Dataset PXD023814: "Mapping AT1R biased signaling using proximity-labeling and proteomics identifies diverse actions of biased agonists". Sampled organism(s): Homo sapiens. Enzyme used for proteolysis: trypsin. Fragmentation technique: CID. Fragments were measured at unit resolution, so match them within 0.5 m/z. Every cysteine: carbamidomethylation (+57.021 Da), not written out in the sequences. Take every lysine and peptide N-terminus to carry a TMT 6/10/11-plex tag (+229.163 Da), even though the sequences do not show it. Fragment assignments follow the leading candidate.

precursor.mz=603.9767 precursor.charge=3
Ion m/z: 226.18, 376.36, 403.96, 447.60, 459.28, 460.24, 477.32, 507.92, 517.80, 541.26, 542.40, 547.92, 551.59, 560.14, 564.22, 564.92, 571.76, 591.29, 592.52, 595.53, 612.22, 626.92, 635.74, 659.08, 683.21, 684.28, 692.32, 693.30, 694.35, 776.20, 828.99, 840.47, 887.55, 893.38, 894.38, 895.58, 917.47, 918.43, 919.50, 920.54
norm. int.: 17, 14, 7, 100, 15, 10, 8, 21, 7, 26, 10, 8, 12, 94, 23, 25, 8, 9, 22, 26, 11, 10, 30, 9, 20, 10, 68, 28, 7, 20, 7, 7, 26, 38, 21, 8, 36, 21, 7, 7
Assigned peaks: 447.60: y(8)++ | 507.92: b(7)++ | 541.26: y(4) | 542.40: y(4) 13C | 560.14: y(10)++ | 564.22: b(8)++ | 612.22: y(5) | 635.74: b(10)++ | 683.21: y(6) | 684.28: y(6) 13C | 692.32: b(4) | 693.30: b(4) 13C | 893.38: y(8) | 894.38: y(8) 13C | 917.47: b(6) | 918.43: b(6) 13C
Putative IDs:
1) VDTFPQPLAAPQCH, 90%
Molecular formula: C78[13C]4H125N20[15N]O23S | Monoisotopic mass: 1808.9082 Da | Matched intensity: 65% | Cleavages seen: 6 of 13 | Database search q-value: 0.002 | Protein: tRNA (cytidine(32)/guanosine(34)-2'-O)-methyltransferase (FTSJ1, Q9UET6) | Protein's organism: Homo sapiens | Neutral mass: 1808.908 Da | Peptide ends: one end was not made by the enzyme | Stretches of unproven order: V1-F4, P5-Q6, P11-H14